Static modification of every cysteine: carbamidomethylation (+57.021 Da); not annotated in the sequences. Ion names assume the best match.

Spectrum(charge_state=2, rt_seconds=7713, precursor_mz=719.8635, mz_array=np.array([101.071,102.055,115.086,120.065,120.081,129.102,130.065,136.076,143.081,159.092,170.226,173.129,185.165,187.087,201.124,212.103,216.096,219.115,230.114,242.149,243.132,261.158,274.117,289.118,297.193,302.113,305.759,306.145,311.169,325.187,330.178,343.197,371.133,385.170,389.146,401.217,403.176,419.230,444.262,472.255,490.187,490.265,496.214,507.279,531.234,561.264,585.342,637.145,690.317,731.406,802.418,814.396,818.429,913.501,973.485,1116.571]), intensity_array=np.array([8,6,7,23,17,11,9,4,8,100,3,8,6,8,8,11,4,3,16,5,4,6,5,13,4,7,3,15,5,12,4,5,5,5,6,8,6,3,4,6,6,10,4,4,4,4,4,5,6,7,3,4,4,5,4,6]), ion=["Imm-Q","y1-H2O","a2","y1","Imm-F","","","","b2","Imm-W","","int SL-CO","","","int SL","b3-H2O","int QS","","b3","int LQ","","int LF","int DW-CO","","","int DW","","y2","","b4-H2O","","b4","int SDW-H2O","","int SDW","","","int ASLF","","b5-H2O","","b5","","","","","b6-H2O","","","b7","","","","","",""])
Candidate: AASLFLQSISDWT [secure]
Mods: none | Formula: C66H99N15O21 | Calculated mass: 1437.7140 Da | Precursor error: -1.1 ppm | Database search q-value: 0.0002

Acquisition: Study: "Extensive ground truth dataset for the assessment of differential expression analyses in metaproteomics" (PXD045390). Enzyme: trypsin. Data were collected with HCD fragmentation on Orbitrap Exploris 480.